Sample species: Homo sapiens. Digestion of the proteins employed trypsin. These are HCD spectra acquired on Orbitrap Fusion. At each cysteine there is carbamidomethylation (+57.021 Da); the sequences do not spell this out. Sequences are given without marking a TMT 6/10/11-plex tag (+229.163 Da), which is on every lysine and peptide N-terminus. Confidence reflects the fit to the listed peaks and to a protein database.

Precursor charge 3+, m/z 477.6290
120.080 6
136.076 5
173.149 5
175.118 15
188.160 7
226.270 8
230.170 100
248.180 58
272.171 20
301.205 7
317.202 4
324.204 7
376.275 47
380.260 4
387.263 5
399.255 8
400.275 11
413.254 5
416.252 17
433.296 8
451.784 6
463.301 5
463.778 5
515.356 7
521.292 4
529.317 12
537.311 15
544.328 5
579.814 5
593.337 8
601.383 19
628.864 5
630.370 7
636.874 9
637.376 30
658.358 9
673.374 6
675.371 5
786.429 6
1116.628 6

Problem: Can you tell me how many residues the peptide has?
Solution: Its length is 8 residues.

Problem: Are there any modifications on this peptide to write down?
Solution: No, none.

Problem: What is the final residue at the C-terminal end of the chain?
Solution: Lysine (K)

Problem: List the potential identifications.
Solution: AVEEQLRK (confidence 99%)

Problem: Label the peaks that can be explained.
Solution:
- 230.17: cleaved tag
- 376.28: y1
- 529.32: b3
- 400.28: b2
- 658.36: b4
- 301.21: b1
- 451.78: y5++
- 387.26: y4++

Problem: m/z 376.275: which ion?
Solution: The ion at m/z 376.275 is y1, corresponding to the last residue (K), charge 1+.